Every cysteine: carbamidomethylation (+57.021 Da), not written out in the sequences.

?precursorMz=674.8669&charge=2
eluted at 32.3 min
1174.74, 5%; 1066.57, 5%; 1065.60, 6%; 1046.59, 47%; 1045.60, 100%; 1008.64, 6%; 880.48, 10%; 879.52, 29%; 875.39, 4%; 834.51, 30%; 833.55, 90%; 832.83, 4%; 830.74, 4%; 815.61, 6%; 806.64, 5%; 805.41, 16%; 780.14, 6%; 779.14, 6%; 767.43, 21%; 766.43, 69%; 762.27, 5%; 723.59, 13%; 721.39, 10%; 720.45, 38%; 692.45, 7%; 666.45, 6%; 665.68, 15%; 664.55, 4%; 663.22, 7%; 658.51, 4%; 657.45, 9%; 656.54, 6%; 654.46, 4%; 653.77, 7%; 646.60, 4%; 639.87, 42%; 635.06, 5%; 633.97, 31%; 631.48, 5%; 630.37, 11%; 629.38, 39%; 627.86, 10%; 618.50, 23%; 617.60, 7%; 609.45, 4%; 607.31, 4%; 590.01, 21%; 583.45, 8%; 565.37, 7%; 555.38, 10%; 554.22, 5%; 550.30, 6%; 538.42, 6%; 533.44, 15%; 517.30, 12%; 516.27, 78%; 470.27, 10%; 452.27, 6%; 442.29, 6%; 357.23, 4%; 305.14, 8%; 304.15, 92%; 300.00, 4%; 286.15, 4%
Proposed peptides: {"IGLGEIHLPDER": 0.99}
Modified residues: none | Elemental formula: C59H97N17O19 | Monoisotopic mass: 1347.7147 Da | Intensity explained: 77% | Cleavages seen: 10 of 11 | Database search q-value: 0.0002 | Measured neutral mass: 1347.719 Da | Residues whose order the peaks leave open: P9-D10
Interpreted peaks:
286.15 → y2-H2O
304.15 → y2
442.29 → a5
452.27 → b5-H2O
470.27 → b5
516.27 → y4
517.30 → y4 isotope
533.44 → y9++
555.38 → a6
565.37 → b6-H2O
583.45 → b6
590.01 → y10++
618.50 → y11++
629.38 → y5
630.37 → y5 isotope
665.68 → p-H2O++
692.45 → a7
720.45 → b7
721.39 → b7 isotope
766.43 → y6
767.43 → y6 isotope
815.61 → b8-H2O
833.55 → b8
834.51 → b8 isotope
879.52 → y7
880.48 → y7 isotope
1008.64 → y8
1045.60 → b10
1046.59 → b10 isotope
1065.60 → y9
1066.57 → y9 isotope
1174.74 → b11

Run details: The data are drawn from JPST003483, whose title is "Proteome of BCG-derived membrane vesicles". Origin (species): Mycobacterium tuberculosis variant bovis BCG. Recorded for this sample: strain: BCG; material: membrane vesicles; extract: SDS-PAGE in-gel tryptic digest. Protease: trypsin. Spectrometer: LTQ Orbitrap Velos Pro. MS2 resolution: low (0.5 m/z tolerance).